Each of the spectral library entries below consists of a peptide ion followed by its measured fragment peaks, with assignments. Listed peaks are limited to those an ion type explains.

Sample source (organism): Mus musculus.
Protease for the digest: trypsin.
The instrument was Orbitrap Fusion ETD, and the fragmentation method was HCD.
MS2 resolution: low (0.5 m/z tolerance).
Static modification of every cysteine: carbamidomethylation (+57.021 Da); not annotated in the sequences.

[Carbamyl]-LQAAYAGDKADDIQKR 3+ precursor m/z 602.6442
(129.13, 26) = a1 | (136.11, 12) = imm Y | (157.03, 11) = b1 or y1-H2O
(175.22, 9) = y1 | (268.18, 5) = b2-NH3 | (285.17, 17) = b2
(339.20, 4) = b3-NH3 | (356.20, 12) = b3 | (357.20, 3) = b3 13C
(427.33, 4) = b4 | (431.33, 4) = y3 | (487.42, 11) = y8 2+
(544.46, 18) = y4 | (573.56, 21) = y10 2+ | (609.06, 30) = y11 2+
(659.45, 7) = y5 | (690.62, 48) = y12 2+ | (726.18, 60) = y13 2+
(761.69, 100) = y14 2+ | (774.44, 9) = y6 | (775.50, 3) = y6 13C
(825.66, 26) = y15 2+ | (845.51, 12) = y7 | (846.54, 6) = y7 13C
(973.61, 6) = y8 | (974.53, 3) = y8 13C | (1145.62, 7) = y10
(1146.62, 5) = y10 13C | (1216.68, 4) = y11 | (1217.68, 3) = y11 13C
Estimated probability: 85%

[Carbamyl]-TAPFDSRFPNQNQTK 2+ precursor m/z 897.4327
(129.10, 14) = y1-H2O | (147.14, 11) = y1 | (198.14, 11) = b2-H2O
(230.14, 7) = y2-H2O | (248.22, 13) = y2 | (358.21, 8) = y3-H2O
(473.43, 7) = y4-NH3 | (490.26, 12) = y4 | (610.47, 51) = y10 2+
(790.08, 100) = y13 2+ | (801.47, 6) = b7-NH3 | (812.40, 11) = y7-NH3
(825.58, 33) = y14 2+ | (829.42, 14) = y7 | (830.43, 10) = y7 13C
(948.53, 7) = b8-NH3 | (965.57, 7) = b8 | (976.69, 11) = y8
(1219.75, 11) = y10 | (1418.71, 7) = b12 | (1578.88, 10) = y13
Estimated probability: 90%